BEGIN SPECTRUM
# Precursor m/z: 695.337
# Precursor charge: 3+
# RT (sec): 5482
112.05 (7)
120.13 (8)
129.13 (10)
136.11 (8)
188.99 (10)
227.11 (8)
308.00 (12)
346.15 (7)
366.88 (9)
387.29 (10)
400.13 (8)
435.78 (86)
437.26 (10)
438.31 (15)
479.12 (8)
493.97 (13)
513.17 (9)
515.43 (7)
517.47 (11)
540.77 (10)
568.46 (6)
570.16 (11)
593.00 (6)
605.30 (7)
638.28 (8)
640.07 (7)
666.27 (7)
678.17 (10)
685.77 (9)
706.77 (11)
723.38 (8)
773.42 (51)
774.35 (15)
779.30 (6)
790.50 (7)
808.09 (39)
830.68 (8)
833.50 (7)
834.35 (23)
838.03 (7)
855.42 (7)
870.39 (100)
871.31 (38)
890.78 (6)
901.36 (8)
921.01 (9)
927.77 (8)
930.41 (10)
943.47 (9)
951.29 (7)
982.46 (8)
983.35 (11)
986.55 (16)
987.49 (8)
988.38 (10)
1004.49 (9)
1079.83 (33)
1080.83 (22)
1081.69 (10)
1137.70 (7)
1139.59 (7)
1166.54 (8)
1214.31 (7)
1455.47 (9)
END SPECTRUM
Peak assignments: 870.39 = y_7; 435.78 = y_7++; 773.42 = y_6; 871.31 = y_7 isotope; 834.35 = b_8 or y_15++; 774.35 = y_6 isotope; 493.97 = b_10-H2O++; 983.35 = y_8; 540.77 = y_9++; 188.99 = b_2; 387.29 = y_6++; 930.41 = b_9-NH3; 1004.49 = b_10; 1137.70 = y_10; 605.30 = b_6; 890.78 = b_17++
Top hit: TSLDTSNDLGPLPPGWEER
Posterior probability: 90%
Modified residues: none
Molecular formula: C90H138N24O33
Calculated mass: 2082.9858 Da
Matched intensity: 46%
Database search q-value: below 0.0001
Protein match: E3 ubiquitin-protein ligase NEDD4 (NEDD4, P46934)
Position in protein: 883-901
Taxon: Homo sapiens
Residues whose order the peaks leave open: T1-S2, L3-S6, N7-L9, P14-E17, E18-R19

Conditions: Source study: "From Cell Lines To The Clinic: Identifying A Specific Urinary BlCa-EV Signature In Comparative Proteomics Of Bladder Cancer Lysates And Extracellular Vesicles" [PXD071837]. Organism(s): Homo sapiens. Digestion: trypsin. How were the spectra acquired? On Orbitrap Eclipse, using HCD. The fragment scans are low resolution (about ±0.5 m/z).